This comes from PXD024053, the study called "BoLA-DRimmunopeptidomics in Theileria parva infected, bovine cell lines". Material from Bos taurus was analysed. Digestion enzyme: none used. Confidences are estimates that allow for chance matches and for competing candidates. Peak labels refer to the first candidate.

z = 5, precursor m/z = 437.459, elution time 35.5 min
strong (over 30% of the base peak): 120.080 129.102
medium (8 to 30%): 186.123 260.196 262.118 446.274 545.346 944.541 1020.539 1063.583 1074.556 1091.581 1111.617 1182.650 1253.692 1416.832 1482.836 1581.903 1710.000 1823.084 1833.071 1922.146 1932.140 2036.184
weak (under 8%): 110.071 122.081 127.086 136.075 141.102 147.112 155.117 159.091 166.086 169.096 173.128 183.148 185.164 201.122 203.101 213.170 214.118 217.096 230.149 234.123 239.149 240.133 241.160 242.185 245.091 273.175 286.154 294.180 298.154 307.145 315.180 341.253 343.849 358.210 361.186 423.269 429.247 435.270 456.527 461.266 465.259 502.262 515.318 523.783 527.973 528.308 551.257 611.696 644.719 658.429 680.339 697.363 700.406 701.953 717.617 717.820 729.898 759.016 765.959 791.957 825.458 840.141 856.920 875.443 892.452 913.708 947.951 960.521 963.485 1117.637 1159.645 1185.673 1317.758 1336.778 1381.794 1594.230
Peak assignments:
immonium F: 120.080
y11: 1253.692
y16: 1823.084
y14: 1581.903
y10: 1182.650
internal-NV-CO: 186.123
y15: 1710.000
y13: 1482.836
b2: 262.118
y18: 2036.184
y9: 1111.617
y17: 1922.146
y12: 1381.794
y1: 166.086
y2: 294.180
internal-NV: 214.118
b10-NH3²⁺: 528.308
internal-TK: 230.149
y6: 825.458
internal-LK: 242.185
internal-VT: 201.122
b2-NH3: 245.091
b3: 361.186
y14³⁺: 527.973
a2: 234.123
y12³⁺: 461.266
y5-NH3: 680.339
y5: 697.363
internal-VT-CO: 173.128
internal-VLK: 341.253
Putative peptide: FNVLKVTKAAGTKKQFQKF (99%)
Calculated mass: 2182.2626 Da
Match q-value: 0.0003
Precursor neutral mass: 2182.259 Da
Stretches of unproven order: G11-K13, Q15-Q17